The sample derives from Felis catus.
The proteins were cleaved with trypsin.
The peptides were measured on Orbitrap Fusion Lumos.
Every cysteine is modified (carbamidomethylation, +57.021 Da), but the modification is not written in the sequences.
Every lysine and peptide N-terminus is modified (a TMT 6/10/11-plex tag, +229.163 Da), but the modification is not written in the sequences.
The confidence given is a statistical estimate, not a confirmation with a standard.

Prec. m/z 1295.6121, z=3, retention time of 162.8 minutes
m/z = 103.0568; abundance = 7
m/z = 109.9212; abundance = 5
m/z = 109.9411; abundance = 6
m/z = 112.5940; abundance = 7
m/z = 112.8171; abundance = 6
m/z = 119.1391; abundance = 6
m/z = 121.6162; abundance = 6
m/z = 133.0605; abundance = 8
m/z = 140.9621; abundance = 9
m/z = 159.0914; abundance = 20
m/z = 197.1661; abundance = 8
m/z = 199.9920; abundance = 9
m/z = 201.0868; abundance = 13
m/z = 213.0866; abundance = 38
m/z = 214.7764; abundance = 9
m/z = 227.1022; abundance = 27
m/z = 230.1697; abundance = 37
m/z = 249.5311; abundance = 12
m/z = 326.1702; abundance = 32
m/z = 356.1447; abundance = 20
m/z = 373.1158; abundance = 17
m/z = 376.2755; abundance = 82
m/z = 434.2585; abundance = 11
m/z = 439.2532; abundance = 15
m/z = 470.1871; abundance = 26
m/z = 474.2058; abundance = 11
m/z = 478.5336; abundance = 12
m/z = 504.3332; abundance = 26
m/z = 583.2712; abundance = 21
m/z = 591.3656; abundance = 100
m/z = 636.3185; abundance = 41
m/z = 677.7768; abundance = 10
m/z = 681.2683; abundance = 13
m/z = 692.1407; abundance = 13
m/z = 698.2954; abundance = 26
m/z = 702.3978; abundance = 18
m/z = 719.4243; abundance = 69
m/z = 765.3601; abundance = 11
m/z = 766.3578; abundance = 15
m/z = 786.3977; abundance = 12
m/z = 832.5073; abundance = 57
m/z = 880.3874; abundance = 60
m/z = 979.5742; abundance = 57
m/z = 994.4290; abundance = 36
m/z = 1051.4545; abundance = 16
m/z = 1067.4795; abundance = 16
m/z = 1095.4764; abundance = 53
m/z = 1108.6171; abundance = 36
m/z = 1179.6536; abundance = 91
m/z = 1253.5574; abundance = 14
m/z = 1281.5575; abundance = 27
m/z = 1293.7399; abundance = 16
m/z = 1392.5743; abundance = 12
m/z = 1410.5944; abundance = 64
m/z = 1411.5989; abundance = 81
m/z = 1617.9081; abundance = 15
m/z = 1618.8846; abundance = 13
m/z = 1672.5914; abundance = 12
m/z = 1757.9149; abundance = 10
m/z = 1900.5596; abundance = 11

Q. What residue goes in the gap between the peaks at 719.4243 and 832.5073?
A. The observed gap, 113.0830, agrees with the residue mass of leucine or isoleucine (L/I), 113.0841.

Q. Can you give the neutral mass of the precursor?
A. That works out to 3883.814 Da: (m/z − 1.00728) × 3.

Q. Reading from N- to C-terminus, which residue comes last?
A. That is lysine (K).

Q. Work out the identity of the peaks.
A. y1 = 376.2755 | y2 = 504.3332 | y3 = 591.3656 | y4 = 719.4243 | y5 = 832.5073 | y6 = 979.5742 | y7 = 1108.6171 | y8 = 1179.6536 | y12 = 1617.9081 | b2 = 434.2585 | b4 = 636.3185 | b5 = 765.3601 | b6 = 880.3874 | b7 = 994.4290 | b8 = 1095.4764 | b9 = 1281.5575 | b10 = 1410.5944 | y4-NH3 = 702.3978 | a8 = 1067.4795 | a9 = 1253.5574 | int AE = 201.0868 | int PD = 213.0866 | int EP = 227.1022 | int PDL = 326.1702 | int EPE = 356.1447 | int DCP = 373.1158 | int PDLI = 439.2532 | int PEEN = 470.1871 | int PEENL = 583.2712 | int PEENLD = 698.2954 | imm W = 159.0914 | intact tag = 230.1697 | b10 13C = 1411.5989

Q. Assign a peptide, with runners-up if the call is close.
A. GFSDEDNTWEPEENLDCPDLIAEFLQSQK (very high, 99%)

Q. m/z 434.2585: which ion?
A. The annotation at m/z 434.2585 is b2, which stands for the first 2 residues (GF), charge 1+.